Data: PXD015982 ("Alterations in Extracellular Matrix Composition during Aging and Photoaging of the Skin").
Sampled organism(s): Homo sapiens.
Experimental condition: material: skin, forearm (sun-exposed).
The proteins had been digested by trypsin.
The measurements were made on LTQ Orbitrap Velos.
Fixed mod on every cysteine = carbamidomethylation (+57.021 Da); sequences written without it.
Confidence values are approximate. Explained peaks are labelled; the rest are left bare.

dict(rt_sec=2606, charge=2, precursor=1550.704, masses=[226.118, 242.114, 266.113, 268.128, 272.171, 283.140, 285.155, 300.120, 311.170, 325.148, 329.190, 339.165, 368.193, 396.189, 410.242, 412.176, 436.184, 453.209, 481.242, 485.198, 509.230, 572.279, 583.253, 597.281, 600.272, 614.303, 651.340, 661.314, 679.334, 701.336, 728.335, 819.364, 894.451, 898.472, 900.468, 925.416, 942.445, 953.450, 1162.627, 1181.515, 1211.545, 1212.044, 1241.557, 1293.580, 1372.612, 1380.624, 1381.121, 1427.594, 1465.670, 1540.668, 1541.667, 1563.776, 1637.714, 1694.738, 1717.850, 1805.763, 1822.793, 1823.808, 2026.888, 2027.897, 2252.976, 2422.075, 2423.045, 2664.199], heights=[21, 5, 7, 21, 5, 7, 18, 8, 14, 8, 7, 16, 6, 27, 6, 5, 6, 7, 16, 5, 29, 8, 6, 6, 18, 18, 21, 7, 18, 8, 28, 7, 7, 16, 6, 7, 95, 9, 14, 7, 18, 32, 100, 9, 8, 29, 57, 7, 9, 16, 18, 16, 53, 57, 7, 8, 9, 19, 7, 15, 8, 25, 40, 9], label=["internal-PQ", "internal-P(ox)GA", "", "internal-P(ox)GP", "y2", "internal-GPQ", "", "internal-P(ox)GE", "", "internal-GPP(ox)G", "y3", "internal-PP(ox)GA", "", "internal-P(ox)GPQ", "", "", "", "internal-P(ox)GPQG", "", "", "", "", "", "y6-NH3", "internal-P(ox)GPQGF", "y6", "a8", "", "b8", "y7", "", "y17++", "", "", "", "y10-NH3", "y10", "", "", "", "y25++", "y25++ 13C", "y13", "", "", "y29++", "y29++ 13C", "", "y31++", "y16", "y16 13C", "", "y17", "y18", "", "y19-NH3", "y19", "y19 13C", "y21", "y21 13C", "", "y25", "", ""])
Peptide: GLP(ox)GPP(ox)GAP(ox)GPQGFQGPP(ox)GEP(ox)GEP(ox)GASGPMGPR
Probability correct: 35%
Precursor neutral mass: 3099.393 Da